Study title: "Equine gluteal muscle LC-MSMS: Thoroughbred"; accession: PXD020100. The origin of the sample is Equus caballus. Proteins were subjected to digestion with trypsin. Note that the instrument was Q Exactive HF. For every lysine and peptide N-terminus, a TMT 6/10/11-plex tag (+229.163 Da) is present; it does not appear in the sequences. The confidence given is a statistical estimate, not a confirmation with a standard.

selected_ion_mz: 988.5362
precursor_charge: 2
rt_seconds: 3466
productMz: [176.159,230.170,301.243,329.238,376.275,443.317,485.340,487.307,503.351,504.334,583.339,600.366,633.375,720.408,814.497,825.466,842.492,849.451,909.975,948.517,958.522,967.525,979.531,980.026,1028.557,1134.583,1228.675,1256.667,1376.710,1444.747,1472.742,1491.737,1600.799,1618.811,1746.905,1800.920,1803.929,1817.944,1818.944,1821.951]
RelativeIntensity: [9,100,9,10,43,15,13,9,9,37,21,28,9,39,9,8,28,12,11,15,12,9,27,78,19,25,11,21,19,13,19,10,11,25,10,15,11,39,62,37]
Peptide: VRDLEGEVESEQK 99%
Formula: C78[13C]8H144N20[15N]2O30
Precursor mass error: -2.5 ppm
Intensity explained: 71%
Bond coverage: 10 of 12
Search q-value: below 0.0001
Order not fixed by the main ion series: L4-E5, G6-E7
Assignments: intact tag = 230.170, precursor-NH3^2 = 980.026, y1 = 376.275, y4 = 720.408, y2 = 504.334, b5 = 842.492, b3 = 600.366, precursor-H2O^2 = 979.531, y8 = 1134.583, b3-NH3 = 583.339, b9 = 1256.667, b11 = 1472.742, y10 = 1376.710, b7 = 1028.557, y6 = 948.517, b2 = 485.340, a11 = 1444.747, y5 = 849.451, a9 = 1228.675, b12 = 1600.799, b1 = 329.238, y11 = 1491.737, a5 = 814.497, y3 = 633.375, y2-NH3 = 487.307, a1 = 301.243, b5-NH3 = 825.466